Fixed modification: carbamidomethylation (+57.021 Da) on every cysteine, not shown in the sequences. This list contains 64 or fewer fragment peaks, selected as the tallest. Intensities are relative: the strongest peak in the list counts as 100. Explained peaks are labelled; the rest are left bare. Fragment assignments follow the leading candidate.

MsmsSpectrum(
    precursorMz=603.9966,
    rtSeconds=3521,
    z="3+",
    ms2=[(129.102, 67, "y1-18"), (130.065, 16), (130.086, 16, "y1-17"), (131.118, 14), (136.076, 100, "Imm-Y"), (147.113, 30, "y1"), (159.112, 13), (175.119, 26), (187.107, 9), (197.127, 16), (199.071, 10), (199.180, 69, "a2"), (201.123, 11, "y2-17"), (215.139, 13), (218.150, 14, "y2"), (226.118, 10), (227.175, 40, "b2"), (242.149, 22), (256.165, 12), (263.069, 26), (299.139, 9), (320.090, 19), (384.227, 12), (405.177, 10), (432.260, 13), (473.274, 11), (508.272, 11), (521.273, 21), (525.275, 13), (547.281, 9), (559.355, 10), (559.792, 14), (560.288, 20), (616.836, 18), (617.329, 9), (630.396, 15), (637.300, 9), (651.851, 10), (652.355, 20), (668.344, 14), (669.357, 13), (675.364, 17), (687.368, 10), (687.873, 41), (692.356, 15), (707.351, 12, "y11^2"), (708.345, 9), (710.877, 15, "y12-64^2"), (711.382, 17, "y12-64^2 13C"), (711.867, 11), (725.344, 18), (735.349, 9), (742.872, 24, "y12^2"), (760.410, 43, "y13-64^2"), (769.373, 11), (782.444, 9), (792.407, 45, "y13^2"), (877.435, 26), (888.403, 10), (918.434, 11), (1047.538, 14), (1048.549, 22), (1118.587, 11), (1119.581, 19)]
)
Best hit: LLVAM[+15.9949]MRPLPQYYAK, 50%; or LLVAMM[+15.9949]RPLPQYYAK, 45%
Precursor neutral mass: 1808.968 Da

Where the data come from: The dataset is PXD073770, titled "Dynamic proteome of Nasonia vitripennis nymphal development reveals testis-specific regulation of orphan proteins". The sample originates from Nasonia vitripennis. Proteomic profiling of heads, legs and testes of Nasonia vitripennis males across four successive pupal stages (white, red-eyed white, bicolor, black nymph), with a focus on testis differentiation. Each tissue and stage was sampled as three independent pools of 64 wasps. Protease: trypsin. Acquisition instrument: Q Exactive HF.